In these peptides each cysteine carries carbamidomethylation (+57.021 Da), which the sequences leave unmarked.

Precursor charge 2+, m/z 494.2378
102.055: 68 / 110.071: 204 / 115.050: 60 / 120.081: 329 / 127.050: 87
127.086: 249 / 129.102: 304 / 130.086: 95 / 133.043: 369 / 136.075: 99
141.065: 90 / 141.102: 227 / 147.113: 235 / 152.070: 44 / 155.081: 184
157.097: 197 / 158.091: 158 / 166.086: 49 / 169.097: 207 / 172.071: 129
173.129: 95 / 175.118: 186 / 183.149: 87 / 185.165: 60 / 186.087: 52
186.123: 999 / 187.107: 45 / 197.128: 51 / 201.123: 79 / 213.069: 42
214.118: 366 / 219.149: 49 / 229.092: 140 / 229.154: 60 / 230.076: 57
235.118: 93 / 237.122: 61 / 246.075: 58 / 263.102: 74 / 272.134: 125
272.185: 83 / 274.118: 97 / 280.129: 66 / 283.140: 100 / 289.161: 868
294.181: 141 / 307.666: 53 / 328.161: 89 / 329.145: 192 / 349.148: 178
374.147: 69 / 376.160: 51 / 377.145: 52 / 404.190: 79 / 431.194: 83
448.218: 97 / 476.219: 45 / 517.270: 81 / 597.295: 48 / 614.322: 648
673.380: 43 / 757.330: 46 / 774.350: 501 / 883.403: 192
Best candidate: NVCPLDNR
Confidence: confident
Not ruled out: none in contention
Formula: C39H66N14O14S; Mass error: +0.7 ppm; Matched intensity: 46%; Source protein: SCF ubiquitin ligase complex subunit (DASC09_040230, A0AAV5QPI7); Protein positions: 111-118; Residues the ladder does not order: N1-V2
Peak annotations:
133.04 → immonium C(cam)
158.09 → y1-NH3
175.12 → y1
186.12 → a2
214.12 → b2
230.08 → int DN
272.13 → y2-NH3
289.16 → y2
307.67 → y5^2
374.15 → b3
404.19 → y3
517.27 → y4
597.30 → y5-NH3
614.32 → y5
757.33 → y6-NH3
774.35 → y6

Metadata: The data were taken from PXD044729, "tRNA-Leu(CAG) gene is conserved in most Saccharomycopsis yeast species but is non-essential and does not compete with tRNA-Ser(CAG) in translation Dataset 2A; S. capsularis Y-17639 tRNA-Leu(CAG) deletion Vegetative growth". Species of origin: Saccharomycopsis capsularis. Sample conditions: strain: NRRL Y-17639; genotype: tRNA-Leu(CAG) deletion; material: cells; medium: YPD agar; time: 3 days vegetative growth. Digestion protease: trypsin. Tandem mass spectra were obtained on Q Exactive. The peak lists were processed by MaxQuant, which moves fragments of known charge to their 1+ m/z.